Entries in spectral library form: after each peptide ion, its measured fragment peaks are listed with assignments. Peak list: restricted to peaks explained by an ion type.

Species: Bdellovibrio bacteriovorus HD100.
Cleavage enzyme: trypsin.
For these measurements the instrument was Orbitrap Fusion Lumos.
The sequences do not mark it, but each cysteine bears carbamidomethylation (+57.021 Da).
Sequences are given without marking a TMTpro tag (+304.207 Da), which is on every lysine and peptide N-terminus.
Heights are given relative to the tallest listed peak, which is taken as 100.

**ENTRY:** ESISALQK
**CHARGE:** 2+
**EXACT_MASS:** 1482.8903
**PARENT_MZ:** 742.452
m/z (Th)	norm. int. [%]	assignment
305.2144	36	tag ion
406.2613	18	a1
434.2571	81	b1
451.3199	90	y1
521.2892	70	b2
561.3714	11	y2-H2O
562.3528	16	y2-NH3
579.3782	71	y2
606.3787	30	a3
616.3608	11	b3-H2O
634.3720	65	b3
692.4624	63	y3
721.4050	54	b4
733.4496	20	precursor-H2O^2+
733.9378	17	precursor-NH3^2+
763.4996	38	y4
774.4317	23	b5-H2O
792.4402	100	b5
850.5292	86	y5
877.5354	13	a6
905.5242	92	b6
963.6165	14	y6
1033.5819	62	b7
1050.6448	55	y7
Confidence: 0.99